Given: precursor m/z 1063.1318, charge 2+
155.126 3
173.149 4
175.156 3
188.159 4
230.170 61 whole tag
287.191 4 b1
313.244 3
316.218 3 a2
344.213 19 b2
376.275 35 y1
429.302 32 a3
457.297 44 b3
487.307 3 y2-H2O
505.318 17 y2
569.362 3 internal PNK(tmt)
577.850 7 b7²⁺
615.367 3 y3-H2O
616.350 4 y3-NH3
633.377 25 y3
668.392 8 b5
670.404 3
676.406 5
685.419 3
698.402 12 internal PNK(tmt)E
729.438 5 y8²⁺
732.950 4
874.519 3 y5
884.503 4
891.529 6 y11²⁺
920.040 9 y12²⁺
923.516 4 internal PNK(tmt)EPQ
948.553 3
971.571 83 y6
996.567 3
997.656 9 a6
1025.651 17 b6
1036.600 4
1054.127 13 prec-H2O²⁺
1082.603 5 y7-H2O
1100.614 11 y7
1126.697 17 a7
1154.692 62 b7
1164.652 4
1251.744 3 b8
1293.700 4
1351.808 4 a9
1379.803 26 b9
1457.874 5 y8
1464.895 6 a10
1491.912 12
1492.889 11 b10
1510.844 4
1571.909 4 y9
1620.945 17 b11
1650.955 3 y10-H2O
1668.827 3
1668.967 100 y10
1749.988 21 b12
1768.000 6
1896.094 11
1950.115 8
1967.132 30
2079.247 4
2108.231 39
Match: (tmt)-GGLPNK(tmt)EPQIQEK(tmt)
Conf.: very strong, 99%
Modifications: a TMT 6/10/11-plex tag on the N-terminus, a TMT 6/10/11-plex tag on K6 and a TMT 6/10/11-plex tag on K13
Molecular formula: C86[13C]12H164N21[15N]3O27
Calculated monoisotopic mass: 2124.2511 Da
Error: -1.0 ppm
Backbone bonds with an ion: 12 of 12
Order not fixed by the main ion series: none

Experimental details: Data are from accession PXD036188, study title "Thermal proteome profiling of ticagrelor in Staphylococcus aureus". Sample from Staphylococcus aureus. Cells or lysate treated with ticagrelor doses, heated across a temperature range; soluble protein collected, processed by modified SP3, trypsin-digested, TMT-labelled, analysed by shotgun LC-MS/MS on a Q Exactive Orbitrap. The sample: tmt mix: ticagrelor doses and temperatures (2D thermal proteome profiling). The protease used was trypsin. The instrument was Q Exactive.